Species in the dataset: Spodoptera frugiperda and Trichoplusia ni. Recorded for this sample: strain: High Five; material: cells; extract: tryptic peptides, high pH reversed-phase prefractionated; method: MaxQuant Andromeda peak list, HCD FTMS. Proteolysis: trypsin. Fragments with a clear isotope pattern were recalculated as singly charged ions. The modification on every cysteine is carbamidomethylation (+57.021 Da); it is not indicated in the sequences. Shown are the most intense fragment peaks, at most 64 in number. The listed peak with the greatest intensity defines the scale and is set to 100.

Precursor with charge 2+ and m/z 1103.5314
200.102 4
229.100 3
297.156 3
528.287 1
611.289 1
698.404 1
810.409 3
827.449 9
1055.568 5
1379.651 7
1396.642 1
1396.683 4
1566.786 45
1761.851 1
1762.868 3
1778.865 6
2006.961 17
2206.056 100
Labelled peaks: y6 at 698.404 | y7 +E at 827.449 | y9 +ID at 1055.568 | y12 +PED at 1396.683 | y14 +GL at 1566.786 | y16 +PD at 1778.865 | y18 +PM at 2006.961 | b2 +AQ at 200.102 | b3 +P at 297.156 | y12-NH3 at 1379.651 | y16-NH3 at 1761.851 | precursor at 2206.056 | internal PM at 229.100 | internal PMPDGL at 611.289 | y16-NH3 iso1 at 1762.868
Sequence: AQPMPDGLPEDIDEGRVNPR
Probability: 0.90
Modified residues: none
Precursor mass error: -0.1 ppm
Bond coverage: 8 of 19
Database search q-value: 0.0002
Order taken from the database: A1-Q2, P5-D6, G7-L8, P9-D11, I12-D13, G15-R20